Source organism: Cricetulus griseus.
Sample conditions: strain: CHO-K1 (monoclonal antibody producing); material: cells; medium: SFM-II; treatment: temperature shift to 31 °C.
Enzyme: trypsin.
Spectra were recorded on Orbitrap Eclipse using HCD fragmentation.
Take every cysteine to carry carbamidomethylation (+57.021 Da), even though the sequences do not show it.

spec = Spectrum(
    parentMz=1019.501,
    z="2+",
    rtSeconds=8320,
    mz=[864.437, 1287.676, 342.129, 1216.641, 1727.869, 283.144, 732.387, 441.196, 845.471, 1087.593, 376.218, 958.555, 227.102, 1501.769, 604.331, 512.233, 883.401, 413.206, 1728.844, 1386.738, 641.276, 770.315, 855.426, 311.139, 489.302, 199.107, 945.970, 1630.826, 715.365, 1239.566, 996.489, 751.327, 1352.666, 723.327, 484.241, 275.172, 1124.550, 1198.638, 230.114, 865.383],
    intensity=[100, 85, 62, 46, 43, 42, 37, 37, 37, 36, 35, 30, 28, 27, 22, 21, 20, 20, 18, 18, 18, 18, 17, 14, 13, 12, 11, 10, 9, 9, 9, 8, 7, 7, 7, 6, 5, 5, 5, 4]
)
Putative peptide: FYPEDVAEELIQDITQK, probability 99%
Mods: none; Molecular formula: C92H140N20O32; Calculated monoisotopic mass: 2036.9943 Da; Explained intensity: 87%; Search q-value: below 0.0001; Order taken from the database: Q16-K17
Ions assigned:
199.11	int(PE-CO)
227.10	int(PE)
230.11	int(TQ)
275.17	y2
283.14	a2
311.14	b2
342.13	int(PED)
376.22	y3
441.20	int(PEDV)
489.30	y4
512.23	int(PEDVA)
604.33	y5
641.28	int(PEDVAE)
715.37	y6-NH3
732.39	y6
751.33	b6
845.47	y7
855.43	y15-H2O 2+
864.44	y15 2+
945.97	y16 2+
958.56	y8
1087.59	y9
1198.64	y10-H2O
1216.64	y10
1287.68	y11
1386.74	y12
1501.77	y13
1630.83	y14
1727.87	y15